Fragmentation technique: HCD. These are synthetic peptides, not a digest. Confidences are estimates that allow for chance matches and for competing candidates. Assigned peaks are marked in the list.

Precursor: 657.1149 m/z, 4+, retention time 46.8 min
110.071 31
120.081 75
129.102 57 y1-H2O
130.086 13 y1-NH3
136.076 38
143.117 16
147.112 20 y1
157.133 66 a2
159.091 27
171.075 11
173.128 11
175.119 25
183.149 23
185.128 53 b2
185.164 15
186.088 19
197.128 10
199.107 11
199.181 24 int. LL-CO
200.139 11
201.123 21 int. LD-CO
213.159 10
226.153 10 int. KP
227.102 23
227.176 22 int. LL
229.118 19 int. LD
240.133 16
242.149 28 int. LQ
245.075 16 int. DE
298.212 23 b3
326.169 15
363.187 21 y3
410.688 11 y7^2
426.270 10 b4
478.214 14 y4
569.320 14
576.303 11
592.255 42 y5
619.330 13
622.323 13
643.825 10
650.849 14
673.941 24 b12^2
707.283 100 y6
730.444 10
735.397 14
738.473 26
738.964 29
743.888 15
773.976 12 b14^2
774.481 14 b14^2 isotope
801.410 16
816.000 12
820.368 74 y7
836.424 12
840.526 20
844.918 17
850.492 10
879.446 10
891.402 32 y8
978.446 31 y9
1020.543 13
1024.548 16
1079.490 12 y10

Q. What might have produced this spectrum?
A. ALLQKPKILLLDEATSALDNDSEK (99%)

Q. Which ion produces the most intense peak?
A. For m/z 707.283, the assignment is y6: the last 6 residues (DNDSEK), charge 1+.

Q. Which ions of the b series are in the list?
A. b2, b3, b4, b12 and b14.

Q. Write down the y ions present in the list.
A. y1, y3, y4, y5, y6, y7, y8, y9 and y10.

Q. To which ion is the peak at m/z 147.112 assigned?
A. The m/z 147.112 peak is y1, meaning the last residue (K), charge 1+.